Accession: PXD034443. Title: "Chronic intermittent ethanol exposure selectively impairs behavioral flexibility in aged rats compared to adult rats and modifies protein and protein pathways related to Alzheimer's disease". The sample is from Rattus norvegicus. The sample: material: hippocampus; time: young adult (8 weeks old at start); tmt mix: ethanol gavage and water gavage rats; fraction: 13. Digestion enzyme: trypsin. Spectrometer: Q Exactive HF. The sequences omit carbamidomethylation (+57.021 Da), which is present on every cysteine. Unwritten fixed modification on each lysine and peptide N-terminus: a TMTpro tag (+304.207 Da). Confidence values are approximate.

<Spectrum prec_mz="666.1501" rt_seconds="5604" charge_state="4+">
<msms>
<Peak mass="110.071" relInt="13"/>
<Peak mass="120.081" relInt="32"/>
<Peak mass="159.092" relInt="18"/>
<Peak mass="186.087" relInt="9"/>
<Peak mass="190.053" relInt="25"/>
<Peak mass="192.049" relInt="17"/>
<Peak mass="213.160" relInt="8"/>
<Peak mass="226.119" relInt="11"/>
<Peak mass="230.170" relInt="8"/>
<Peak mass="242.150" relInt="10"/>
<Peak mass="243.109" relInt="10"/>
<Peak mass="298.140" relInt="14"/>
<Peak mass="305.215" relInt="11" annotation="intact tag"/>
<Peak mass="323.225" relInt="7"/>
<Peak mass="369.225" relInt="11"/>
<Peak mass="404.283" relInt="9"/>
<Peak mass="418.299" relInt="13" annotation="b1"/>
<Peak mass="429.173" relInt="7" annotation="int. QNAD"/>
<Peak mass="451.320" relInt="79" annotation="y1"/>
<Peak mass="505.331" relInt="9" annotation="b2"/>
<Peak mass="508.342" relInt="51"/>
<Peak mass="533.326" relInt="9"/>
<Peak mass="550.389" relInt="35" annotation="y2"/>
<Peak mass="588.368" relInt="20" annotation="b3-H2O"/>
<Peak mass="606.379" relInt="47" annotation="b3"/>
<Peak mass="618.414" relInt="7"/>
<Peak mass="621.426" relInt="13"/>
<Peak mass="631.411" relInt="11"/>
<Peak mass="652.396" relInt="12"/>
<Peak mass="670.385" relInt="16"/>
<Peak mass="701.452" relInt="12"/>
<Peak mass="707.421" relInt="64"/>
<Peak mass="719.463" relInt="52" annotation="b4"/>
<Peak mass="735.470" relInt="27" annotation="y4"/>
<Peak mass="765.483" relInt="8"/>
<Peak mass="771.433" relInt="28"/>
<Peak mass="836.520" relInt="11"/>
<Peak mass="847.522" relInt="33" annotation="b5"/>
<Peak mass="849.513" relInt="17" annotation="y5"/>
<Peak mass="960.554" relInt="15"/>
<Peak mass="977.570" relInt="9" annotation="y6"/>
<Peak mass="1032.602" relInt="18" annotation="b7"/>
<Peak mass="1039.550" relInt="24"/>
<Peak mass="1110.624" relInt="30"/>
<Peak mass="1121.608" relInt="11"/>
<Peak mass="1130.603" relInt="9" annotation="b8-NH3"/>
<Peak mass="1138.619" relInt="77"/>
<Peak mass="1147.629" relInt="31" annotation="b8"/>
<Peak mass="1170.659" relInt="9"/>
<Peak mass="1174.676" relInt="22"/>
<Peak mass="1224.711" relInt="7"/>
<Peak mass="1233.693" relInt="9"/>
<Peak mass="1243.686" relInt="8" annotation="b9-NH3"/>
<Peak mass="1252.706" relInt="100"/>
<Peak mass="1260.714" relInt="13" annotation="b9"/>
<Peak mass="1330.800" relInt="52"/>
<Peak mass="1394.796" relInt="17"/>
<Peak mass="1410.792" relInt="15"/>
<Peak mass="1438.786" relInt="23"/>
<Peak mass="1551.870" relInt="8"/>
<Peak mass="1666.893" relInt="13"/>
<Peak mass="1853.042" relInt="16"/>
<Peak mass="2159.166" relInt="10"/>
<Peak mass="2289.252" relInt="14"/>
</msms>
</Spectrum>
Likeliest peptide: LSTIQNADLIVVIQNGQVK, probability 99%
Calculated mass: 2660.5722 Da
Bonds covered: 13 of 18
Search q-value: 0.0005
Measured neutral mass: 2660.571 Da